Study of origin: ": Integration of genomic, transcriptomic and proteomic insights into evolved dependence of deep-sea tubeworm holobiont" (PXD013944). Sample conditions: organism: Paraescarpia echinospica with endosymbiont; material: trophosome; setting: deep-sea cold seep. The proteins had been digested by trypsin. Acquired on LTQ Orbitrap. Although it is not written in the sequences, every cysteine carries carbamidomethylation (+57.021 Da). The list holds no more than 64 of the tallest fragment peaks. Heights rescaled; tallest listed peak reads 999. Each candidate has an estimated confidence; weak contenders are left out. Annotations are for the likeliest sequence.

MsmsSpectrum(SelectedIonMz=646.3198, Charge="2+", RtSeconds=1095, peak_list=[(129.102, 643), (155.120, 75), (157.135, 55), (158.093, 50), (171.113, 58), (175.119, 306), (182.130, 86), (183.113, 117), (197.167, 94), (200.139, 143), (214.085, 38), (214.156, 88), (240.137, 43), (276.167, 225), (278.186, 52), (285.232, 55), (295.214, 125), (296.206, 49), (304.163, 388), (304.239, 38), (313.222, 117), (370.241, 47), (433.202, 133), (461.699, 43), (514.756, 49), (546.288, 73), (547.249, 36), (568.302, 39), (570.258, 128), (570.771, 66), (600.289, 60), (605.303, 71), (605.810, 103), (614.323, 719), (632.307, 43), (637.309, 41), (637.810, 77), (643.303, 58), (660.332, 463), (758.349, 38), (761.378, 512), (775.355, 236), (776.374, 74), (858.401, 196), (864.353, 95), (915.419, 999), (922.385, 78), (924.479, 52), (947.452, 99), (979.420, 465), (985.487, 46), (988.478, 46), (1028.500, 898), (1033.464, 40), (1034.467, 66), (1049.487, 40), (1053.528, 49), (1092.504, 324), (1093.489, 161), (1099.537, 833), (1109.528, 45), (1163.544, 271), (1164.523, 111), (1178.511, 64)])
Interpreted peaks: 175.119 is y1 +R, 304.163 is y2 +E, 433.202 is y3 +E, 546.288 is y4 +I, 660.332 is y5 +N, 775.355 is y6 +D, 922.385 is y7 +M[+15.9949], 461.699 is y7²⁺, 979.420 is y8 +G, 1092.504 is y9 +L, 1163.544 is y10 +A, 200.139 is b2 +KA, 313.222 is b3 +L, 370.241 is b4 +G, 632.307 is b6 +M[+15.9949]D, 988.478 is b9 +NIE, 158.093 is y1-NH3, 643.303 is y5-NH3, 858.401 is y7-CH4SO, 915.419 is y8-CH4SO, 1028.500 is y9-CH4SO, 1099.537 is y10-CH4SO, 182.130 is b2-H2O, 183.113 is b2-NH3, 295.214 is b3-H2O, 924.479 is b9-CH4SO, 285.232 is a3, 614.323 is p-CH4SO²⁺, 637.309 is p-H2O²⁺, 637.810 is p-NH3²⁺
Ranking: {"KALGM[+15.9949]DNIEER": 0.99}
Formula: C52H90N16O20S | Calculated mass: 1290.6238 Da | Precursor error: +1.0 ppm | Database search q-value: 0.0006